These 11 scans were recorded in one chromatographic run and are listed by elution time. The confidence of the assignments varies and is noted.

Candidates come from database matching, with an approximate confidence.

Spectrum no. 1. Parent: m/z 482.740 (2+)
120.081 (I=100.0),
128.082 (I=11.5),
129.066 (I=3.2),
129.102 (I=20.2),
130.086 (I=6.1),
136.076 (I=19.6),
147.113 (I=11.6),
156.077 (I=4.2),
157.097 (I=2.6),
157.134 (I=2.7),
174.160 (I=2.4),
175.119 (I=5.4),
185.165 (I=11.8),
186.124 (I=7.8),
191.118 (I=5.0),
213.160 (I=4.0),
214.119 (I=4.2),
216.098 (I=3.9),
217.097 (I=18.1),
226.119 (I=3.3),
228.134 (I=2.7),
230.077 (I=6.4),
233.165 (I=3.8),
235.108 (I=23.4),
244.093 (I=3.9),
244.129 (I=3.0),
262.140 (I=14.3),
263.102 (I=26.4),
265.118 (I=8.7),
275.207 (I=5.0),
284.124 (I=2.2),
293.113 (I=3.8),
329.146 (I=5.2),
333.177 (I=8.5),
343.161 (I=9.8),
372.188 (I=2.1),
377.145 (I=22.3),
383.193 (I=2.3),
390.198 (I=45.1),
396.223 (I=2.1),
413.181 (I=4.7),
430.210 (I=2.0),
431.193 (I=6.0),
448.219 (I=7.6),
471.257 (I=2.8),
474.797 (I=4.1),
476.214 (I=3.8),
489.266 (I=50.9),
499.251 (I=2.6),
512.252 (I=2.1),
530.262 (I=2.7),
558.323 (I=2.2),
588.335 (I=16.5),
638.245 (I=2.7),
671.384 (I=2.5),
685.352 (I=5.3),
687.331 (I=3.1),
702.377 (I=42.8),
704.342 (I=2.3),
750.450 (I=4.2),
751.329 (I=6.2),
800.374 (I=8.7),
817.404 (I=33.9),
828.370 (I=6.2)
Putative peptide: FDNVVGADK
How sure: 0.99
Annotation: 120.08 is immonium F, 129.07 is internal GA, 129.10 is y1-H2O, 130.09 is y1-NH3, 147.11 is y1, 157.10 is internal VG, 186.12 is internal NV-CO, 214.12 is internal NV, 228.13 is internal VGA, 230.08 is internal DN, 235.11 is a2, 244.09 is internal GAD, 244.13 is y2-H2O, 262.14 is y2, 263.10 is b2, 329.15 is internal DNV, 333.18 is y3, 343.16 is internal VGAD, 372.19 is y4-H2O, 377.15 is b3, 390.20 is y4, 448.22 is a4, 471.26 is y5-H2O, 476.21 is b4, 489.27 is y5, 588.34 is y6, 685.35 is y7-NH3, 702.38 is y7, 800.37 is y8-NH3, 817.40 is y8

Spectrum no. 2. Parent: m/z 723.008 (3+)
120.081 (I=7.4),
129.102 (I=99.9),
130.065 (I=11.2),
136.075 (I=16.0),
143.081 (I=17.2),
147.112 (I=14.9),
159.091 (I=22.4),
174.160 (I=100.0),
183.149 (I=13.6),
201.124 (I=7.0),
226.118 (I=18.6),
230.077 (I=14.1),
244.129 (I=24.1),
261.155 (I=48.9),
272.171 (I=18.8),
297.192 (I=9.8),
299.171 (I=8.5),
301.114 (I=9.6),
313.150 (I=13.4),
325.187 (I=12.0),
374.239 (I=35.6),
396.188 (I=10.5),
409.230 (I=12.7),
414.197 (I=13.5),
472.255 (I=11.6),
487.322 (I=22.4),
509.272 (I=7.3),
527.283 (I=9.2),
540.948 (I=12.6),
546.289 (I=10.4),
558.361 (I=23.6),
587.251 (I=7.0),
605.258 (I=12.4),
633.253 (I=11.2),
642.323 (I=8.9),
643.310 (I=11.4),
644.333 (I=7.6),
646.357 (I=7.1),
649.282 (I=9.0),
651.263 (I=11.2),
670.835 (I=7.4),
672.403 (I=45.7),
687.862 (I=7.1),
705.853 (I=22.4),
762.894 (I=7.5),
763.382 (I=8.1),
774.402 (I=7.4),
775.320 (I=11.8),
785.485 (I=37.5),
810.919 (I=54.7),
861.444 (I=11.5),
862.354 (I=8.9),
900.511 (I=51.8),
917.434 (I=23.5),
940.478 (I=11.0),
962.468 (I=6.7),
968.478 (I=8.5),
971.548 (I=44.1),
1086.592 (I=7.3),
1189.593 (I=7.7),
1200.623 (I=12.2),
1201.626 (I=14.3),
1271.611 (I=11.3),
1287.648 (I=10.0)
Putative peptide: AATSGSSSGSSSNN[Deamidated]ADLNALINK
How sure: 0.70
Close rivals: AATSGSSSGSSSN[Deamidated]NADLNALINK (prob. 0.25)
Positional isomers that this scan does not fully resolve.
Annotation, taking the likeliest candidate: 129.10 is y1-H2O, 143.08 is b2, 147.11 is y1, 226.12 is b3-H2O, 244.13 is b3, 261.16 is y2, 299.17 is internal LNA, 301.11 is internal NN[Deamidated]A, 313.15 is b4-H2O, 374.24 is y3, 414.20 is internal ADLN, 487.32 is y4, 558.36 is y5, 644.33 is y12^2, 649.28 is b8, 672.40 is y6, 775.32 is b10-H2O, 785.49 is y7, 862.35 is b11-H2O, 900.51 is y8, 971.55 is y9, 1200.62 is y11, 1201.63 is y11 13C, 1287.65 is y12

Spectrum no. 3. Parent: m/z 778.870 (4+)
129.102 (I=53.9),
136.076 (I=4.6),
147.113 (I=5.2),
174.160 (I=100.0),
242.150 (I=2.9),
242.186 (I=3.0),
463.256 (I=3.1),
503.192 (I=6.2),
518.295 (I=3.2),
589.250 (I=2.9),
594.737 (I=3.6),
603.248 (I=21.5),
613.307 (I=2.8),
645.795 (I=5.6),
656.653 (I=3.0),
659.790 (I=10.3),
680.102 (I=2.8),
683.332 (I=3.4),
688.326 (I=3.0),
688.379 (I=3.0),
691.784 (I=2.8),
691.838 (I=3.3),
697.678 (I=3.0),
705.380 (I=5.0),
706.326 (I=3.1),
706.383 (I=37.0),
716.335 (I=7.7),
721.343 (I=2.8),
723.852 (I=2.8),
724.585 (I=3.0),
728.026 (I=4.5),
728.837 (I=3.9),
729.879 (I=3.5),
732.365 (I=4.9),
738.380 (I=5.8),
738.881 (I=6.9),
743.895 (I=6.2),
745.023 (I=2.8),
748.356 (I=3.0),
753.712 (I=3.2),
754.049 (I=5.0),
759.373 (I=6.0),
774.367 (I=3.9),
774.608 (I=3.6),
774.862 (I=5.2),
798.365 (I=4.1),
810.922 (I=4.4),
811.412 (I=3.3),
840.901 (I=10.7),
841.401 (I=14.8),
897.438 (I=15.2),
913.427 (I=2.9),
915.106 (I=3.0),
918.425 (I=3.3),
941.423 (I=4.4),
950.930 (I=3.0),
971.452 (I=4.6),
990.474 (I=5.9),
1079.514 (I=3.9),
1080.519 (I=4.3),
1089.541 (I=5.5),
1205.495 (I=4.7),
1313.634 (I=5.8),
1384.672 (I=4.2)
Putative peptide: VTHDEHGNSNNIIYADELVEEVDKENK picked at isotope +1
How sure: 0.90
Annotation: 129.10 is y1-H2O, 136.08 is immonium Y, 147.11 is y1, 518.30 is y4, 594.74 is b11-NH3^2, 603.25 is b11^2, 659.79 is b12^2, 716.34 is b13^2, 723.85 is y12^2, 759.37 is y13^2, 774.37 is p-NH3^4, 840.90 is y14^2, 841.40 is y14^2 13C, 897.44 is y15^2, 990.47 is y8, 1089.54 is y9, 1205.50 is b11

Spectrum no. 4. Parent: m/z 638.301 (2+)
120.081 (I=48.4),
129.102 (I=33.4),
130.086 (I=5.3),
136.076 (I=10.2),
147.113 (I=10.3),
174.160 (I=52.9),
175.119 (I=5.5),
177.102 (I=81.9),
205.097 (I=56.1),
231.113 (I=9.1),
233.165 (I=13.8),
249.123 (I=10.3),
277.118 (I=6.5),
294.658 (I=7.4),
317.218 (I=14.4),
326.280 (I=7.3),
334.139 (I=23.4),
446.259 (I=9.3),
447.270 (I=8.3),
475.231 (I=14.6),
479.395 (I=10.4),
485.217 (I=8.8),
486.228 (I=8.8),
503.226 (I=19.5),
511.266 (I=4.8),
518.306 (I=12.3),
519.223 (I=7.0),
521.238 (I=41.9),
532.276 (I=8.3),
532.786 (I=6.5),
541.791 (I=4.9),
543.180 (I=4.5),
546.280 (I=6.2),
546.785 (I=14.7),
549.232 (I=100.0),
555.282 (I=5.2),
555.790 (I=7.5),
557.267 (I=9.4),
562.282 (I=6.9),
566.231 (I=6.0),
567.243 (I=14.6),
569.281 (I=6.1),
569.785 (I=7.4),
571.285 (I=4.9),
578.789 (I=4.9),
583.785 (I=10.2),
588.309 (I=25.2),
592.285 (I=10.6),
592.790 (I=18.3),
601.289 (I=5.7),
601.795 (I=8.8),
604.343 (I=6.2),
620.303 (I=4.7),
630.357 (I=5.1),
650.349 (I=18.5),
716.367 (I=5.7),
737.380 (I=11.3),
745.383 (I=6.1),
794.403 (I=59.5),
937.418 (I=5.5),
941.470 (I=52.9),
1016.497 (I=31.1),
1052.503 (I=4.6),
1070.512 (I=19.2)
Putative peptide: GFEFGSGFEGIK picked at isotope +1
How sure: 0.90
Annotation: 120.08 is immonium F, 129.10 is y1-H2O, 130.09 is y1-NH3, 147.11 is y1, 177.10 is a2, 205.10 is b2, 317.22 is y3, 334.14 is b3, 446.26 is y4, 650.35 is y6, 737.38 is y7, 794.40 is y8, 941.47 is y9, 1052.50 is y10-H2O, 1070.51 is y10

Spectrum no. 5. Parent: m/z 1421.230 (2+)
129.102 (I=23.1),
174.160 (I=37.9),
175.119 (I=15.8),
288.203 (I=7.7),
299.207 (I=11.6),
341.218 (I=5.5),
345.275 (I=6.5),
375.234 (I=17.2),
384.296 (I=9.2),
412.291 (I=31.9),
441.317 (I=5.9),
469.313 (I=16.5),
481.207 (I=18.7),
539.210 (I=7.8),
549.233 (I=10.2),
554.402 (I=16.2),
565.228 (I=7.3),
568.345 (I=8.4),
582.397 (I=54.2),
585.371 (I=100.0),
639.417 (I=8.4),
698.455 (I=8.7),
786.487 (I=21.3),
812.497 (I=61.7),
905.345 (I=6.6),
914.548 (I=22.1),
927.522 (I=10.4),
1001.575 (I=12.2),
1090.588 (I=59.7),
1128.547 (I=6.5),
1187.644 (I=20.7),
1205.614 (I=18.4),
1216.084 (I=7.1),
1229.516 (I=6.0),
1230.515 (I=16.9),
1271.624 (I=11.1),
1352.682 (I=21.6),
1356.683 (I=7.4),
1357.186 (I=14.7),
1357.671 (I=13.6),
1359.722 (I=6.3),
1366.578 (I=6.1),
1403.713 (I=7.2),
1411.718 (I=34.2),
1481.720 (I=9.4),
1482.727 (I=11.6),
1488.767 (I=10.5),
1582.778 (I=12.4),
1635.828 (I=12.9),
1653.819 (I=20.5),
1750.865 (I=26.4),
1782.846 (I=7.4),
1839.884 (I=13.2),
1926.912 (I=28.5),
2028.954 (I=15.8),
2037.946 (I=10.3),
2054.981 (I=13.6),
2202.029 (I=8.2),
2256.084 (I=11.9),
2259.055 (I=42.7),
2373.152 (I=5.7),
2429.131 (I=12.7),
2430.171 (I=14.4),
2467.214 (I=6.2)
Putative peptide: KGILGIGFQSGEATEFDYDNLPISLR picked at isotope +1
How sure: 0.99
Annotation: 175.12 is y1, 288.20 is y2, 299.21 is b3, 341.22 is internal GILG, 375.23 is y3, 384.30 is a4, 412.29 is b4, 441.32 is a5, 469.31 is b5, 554.40 is a6, 568.35 is y5-NH3, 582.40 is b6, 585.37 is y5, 639.42 is b7, 698.46 is y6, 786.49 is b8, 812.50 is y7, 914.55 is b9, 927.52 is y8, 1001.58 is b10, 1090.59 is y9, 1128.55 is b21^2, 1187.64 is b12, 1205.61 is y10, 1271.62 is y23^2, 1352.68 is y11, 1356.68 is y25^2, 1357.19 is y25^2 13C, 1359.72 is b14, 1411.72 is p-H2O^2, 1481.72 is y12, 1482.73 is y12 13C, 1488.77 is b15, 1582.78 is y13, 1635.83 is b16, 1653.82 is y14, 1750.87 is b17, 1782.85 is y15, 1839.88 is y16, 1926.91 is y17, 2028.95 is b19, 2037.95 is y18-NH3, 2054.98 is y18, 2202.03 is y19, 2256.08 is b21, 2259.06 is y20

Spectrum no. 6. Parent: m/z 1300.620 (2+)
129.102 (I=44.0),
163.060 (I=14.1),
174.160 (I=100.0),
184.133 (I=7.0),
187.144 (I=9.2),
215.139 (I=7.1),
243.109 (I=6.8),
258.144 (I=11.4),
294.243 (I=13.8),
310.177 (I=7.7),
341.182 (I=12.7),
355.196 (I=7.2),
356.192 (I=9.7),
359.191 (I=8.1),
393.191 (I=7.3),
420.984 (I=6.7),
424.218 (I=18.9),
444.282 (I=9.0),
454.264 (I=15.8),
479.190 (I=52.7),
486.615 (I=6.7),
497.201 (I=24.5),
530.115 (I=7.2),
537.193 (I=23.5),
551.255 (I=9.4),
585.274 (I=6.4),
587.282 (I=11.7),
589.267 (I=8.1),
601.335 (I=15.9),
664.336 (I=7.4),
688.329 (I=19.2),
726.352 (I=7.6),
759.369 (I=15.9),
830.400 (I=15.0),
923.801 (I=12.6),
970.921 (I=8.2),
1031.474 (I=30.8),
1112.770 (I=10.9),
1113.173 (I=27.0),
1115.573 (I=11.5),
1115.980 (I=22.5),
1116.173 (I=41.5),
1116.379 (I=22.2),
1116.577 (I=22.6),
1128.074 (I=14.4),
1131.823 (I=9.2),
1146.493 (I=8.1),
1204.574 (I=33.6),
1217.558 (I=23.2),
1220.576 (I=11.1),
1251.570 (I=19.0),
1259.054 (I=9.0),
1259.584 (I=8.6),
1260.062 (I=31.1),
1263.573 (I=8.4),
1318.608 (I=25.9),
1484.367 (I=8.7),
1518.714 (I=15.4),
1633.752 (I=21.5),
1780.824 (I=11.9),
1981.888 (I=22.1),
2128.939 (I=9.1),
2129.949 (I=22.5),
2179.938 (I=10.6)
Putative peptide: TITGVFNSFN[Deamidated]SLTWSNAATYNYK
How sure: 0.98
Annotation: 129.10 is y1-H2O, 187.14 is a2, 215.14 is b2, 258.14 is internal TGV, 310.18 is y2, 355.20 is b4-H2O, 424.22 is y3, 454.26 is b5-H2O, 587.28 is y4, 601.34 is b6-H2O, 688.33 is y5, 759.37 is y6, 830.40 is y7, 1031.47 is y9, 1217.56 is y10, 1318.61 is y11, 1518.71 is y13, 1633.75 is y14, 1780.82 is y15, 1981.89 is y17, 2128.94 is y18, 2129.95 is y18 13C

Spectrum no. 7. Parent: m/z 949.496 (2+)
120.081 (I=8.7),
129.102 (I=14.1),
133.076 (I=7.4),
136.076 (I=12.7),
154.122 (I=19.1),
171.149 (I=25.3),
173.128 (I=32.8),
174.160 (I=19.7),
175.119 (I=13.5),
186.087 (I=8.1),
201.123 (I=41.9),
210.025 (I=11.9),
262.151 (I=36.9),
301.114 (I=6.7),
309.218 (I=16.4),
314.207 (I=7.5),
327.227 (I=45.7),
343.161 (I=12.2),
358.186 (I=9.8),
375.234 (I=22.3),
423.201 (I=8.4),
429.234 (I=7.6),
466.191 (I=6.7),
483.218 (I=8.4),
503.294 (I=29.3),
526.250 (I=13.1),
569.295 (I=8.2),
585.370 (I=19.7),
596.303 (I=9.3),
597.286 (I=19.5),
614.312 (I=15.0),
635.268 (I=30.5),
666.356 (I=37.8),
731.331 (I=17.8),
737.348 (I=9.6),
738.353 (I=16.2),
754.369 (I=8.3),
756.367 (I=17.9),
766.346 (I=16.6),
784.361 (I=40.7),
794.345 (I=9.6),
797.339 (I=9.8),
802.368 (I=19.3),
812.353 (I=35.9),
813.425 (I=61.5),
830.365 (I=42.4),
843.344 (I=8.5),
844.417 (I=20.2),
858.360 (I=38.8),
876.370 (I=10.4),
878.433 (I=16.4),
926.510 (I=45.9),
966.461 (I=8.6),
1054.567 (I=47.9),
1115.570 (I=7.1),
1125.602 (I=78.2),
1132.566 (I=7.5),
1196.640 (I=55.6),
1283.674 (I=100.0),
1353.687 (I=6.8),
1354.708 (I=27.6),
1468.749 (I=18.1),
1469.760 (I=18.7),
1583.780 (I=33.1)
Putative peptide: SLLDNASAAQIFYQISR picked at isotope +1
How sure: 0.99
Annotation: 120.08 is immonium F, 136.08 is immonium Y, 173.13 is a2, 175.12 is y1, 186.09 is internal NA, 201.12 is b2, 262.15 is y2, 301.11 is internal DNA, 314.21 is b3, 343.16 is internal LDN, 375.23 is y3, 429.23 is b4, 503.29 is y4, 526.25 is b5-NH3, 596.30 is b6-H2O, 597.29 is b6-NH3, 614.31 is b6, 666.36 is y5, 754.37 is b8-H2O, 813.43 is y6, 926.51 is y7, 1054.57 is y8, 1125.60 is y9, 1196.64 is y10, 1283.67 is y11, 1354.71 is y12, 1468.75 is y13, 1469.76 is y13 13C, 1583.78 is y14

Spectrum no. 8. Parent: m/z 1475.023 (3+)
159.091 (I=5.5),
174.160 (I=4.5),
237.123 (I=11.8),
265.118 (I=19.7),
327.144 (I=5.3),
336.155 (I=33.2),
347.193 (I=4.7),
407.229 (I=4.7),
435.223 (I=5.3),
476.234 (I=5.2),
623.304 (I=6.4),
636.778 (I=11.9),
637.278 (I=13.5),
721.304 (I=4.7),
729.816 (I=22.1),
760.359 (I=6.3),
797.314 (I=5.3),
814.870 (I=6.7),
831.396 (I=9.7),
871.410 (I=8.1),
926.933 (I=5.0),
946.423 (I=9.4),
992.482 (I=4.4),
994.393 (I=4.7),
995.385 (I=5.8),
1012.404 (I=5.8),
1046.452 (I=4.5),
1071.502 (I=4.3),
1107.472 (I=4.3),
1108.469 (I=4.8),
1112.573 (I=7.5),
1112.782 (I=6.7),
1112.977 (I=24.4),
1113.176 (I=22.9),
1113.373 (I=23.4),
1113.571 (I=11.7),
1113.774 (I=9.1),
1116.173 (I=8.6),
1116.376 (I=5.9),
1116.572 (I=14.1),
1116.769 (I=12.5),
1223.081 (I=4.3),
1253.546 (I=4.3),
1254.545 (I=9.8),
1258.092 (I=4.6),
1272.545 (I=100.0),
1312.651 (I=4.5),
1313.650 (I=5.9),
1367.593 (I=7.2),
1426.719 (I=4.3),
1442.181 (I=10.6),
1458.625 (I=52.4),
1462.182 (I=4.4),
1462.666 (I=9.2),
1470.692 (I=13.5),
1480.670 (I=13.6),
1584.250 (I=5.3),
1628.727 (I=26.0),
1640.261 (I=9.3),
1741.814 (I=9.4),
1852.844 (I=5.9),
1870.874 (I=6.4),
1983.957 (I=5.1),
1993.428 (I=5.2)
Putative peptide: TYAVSDC[Carbamidomethyl]NTLQNLGPAAEAEGFQIQLGIWPNDDAHFEAEK picked at isotope +3
How sure: 0.99
Annotation: 159.09 is immonium W, 237.12 is a2, 265.12 is b2, 336.16 is b3, 347.19 is y3, 407.23 is a4, 435.22 is b4, 476.23 is y4, 623.30 is y5, 636.78 is y11^2, 637.28 is b6, 721.30 is y12-NH3^2, 729.82 is y12^2, 760.36 is y6, 797.31 is b7, 814.87 is y14^2, 831.40 is y7, 871.41 is y15^2, 926.93 is y16-NH3^2, 946.42 is y8, 994.39 is b9-H2O, 995.39 is b9-NH3, 1012.40 is b9, 1107.47 is b10-H2O, 1108.47 is b10-NH3, 1253.55 is b11, 1254.55 is y11-H2O, 1258.09 is y22^2, 1272.55 is y11, 1367.59 is b12, 1442.18 is y26^2, 1458.63 is y12, 1462.18 is y27-NH3^2, 1462.67 is b13-H2O, 1470.69 is y27^2, 1480.67 is b13, 1584.25 is y29^2, 1628.73 is y14, 1741.81 is y15, 1852.84 is y16-NH3, 1993.43 is y36^2

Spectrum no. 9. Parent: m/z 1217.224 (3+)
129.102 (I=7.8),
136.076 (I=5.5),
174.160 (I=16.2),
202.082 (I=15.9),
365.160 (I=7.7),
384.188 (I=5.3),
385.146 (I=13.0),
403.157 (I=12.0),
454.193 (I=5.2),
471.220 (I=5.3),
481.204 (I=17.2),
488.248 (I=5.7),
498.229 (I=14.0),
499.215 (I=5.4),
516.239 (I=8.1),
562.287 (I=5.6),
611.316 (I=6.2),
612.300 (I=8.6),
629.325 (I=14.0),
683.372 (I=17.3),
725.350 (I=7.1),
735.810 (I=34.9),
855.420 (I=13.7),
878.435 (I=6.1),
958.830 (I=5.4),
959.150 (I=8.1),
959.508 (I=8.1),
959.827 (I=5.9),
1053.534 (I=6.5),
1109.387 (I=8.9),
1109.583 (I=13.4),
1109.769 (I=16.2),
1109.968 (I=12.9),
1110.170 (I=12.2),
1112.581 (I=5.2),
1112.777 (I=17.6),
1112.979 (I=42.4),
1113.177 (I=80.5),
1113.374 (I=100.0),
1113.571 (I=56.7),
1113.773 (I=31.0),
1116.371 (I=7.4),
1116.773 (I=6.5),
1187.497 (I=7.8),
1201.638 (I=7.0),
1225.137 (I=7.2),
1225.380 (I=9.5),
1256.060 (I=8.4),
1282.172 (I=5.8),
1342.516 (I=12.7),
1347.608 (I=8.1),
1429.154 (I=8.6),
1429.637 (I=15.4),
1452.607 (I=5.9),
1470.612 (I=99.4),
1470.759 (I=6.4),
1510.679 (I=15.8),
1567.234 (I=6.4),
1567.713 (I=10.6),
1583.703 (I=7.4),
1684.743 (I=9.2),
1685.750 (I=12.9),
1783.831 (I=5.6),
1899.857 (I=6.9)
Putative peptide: NSNSLIYYALDVYAYDVTIPGEGC[Carbamidomethyl]N[Deamidated]GDGTSYKK picked at isotope +1
How sure: 0.90
Annotation: 129.10 is y1-H2O, 136.08 is immonium Y, 202.08 is b2, 385.15 is b4-H2O, 403.16 is b4, 488.25 is a5, 498.23 is b5-H2O, 499.22 is b5-NH3, 516.24 is b5, 611.32 is b6-H2O, 612.30 is b6-NH3, 629.33 is b6, 683.37 is y6, 735.81 is y14^2, 855.42 is y8, 1187.50 is y11, 1347.61 is y25^2, 1429.15 is y26^2, 1452.61 is y14-H2O, 1470.61 is y14, 1510.68 is y27^2, 1567.23 is y28^2, 1583.70 is y15, 1684.74 is y16, 1685.75 is y16 13C, 1783.83 is y17

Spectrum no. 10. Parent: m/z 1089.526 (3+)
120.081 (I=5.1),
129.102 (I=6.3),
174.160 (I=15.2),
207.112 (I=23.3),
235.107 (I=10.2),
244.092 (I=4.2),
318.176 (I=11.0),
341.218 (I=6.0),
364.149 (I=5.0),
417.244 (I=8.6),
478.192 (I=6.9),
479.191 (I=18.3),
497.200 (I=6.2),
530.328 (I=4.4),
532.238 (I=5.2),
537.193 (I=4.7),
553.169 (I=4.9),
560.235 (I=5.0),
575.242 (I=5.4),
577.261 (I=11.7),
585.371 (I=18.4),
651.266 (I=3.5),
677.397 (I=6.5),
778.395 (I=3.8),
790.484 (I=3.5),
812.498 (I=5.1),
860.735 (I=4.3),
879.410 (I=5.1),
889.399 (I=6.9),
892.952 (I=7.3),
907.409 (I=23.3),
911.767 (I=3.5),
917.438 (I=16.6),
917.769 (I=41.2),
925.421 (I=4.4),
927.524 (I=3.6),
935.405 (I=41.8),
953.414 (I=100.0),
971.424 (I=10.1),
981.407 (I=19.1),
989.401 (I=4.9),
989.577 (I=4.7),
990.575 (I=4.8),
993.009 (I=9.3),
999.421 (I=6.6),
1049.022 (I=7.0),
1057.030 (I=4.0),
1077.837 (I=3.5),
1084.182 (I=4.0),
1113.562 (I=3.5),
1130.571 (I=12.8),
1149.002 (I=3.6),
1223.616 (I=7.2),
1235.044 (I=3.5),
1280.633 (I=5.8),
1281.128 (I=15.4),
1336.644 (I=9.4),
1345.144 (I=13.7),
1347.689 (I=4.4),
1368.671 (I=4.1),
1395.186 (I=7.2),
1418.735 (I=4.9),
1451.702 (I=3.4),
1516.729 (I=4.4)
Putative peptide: SFENVENWFQTVTQHANEDAQIFLVGNK picked at isotope +1
How sure: 0.99
Annotation: 120.08 is immonium F, 129.10 is y1-H2O, 207.11 is a2, 235.11 is b2, 318.18 is y3, 364.15 is b3, 417.24 is y4, 478.19 is b4, 530.33 is y5, 560.24 is b5-NH3, 577.26 is b5, 677.40 is y6, 778.40 is y14^2, 790.48 is y7, 892.95 is y16^2, 989.40 is b8-NH3, 989.58 is y9, 990.58 is y9 13C, 993.01 is y18^2, 1057.03 is y19^2, 1130.57 is y20^2, 1223.62 is y21^2, 1280.63 is y22^2, 1281.13 is y22^2 13C, 1336.64 is y23-NH3^2, 1345.14 is y23^2, 1347.69 is y12, 1418.74 is y13, 1451.70 is y25^2

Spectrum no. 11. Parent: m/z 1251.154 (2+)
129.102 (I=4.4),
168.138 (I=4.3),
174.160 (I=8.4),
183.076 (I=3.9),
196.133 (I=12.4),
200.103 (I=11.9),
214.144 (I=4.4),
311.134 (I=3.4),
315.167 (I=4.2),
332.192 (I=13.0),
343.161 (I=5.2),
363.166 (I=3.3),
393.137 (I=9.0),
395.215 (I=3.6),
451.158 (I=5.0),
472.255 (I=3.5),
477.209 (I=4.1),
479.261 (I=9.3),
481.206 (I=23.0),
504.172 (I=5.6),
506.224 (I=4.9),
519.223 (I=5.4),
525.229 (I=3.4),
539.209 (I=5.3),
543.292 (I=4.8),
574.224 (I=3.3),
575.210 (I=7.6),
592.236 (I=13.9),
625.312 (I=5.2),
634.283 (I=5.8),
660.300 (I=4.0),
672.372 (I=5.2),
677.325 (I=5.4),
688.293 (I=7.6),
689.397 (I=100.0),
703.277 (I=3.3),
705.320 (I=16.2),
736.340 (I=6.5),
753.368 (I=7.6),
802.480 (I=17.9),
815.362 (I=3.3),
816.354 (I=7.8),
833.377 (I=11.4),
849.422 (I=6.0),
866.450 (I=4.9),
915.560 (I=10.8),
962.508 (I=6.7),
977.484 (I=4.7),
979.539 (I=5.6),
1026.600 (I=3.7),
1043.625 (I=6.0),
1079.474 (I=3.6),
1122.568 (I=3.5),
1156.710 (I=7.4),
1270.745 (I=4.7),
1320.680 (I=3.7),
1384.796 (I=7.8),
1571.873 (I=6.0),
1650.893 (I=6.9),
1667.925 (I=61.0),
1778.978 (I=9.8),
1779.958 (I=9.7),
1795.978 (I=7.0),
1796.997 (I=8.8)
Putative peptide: AQYNDIQPWNNLQLLPLFNAK picked at isotope +1
How sure: 0.99
Annotation: 129.10 is y1-H2O, 183.08 is b2-NH3, 200.10 is b2, 315.17 is y3-NH3, 332.19 is y3, 343.16 is internal NDI, 363.17 is b3, 472.26 is internal PLFN, 477.21 is b4, 479.26 is y4, 506.22 is internal YNDI, 543.29 is internal PLFNA, 574.22 is b5-H2O, 575.21 is b5-NH3, 592.24 is b5, 625.31 is internal PWNNL, 672.37 is y6-NH3, 677.33 is a6, 688.29 is b6-NH3, 689.40 is y6, 705.32 is b6, 753.37 is internal PWNNLQ, 802.48 is y7, 815.36 is b7-H2O, 816.35 is b7-NH3, 833.38 is b7, 915.56 is y8, 1026.60 is y9-NH3, 1043.63 is y9, 1156.71 is y10, 1270.75 is y11, 1384.80 is y12, 1650.89 is y14-NH3, 1667.93 is y14, 1795.98 is y15

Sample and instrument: Material from Candida albicans was analysed. Proteomic identification of proteins carried by extracellular vesicles isolated from 48-h biofilms of Candida albicans, used to study the vesicles' roles in caspofungin tolerance, biofilm detachment and proteolytic activity. The deposited run covers vesicles from strain SC5314. Conditions of this sample: strain: SC5314; material: biofilm-derived extracellular vesicles; medium: RPMI 1640 with HEPES; time: 48 h biofilm growth. Protease used: trypsin. Instrument | Q Exactive HF.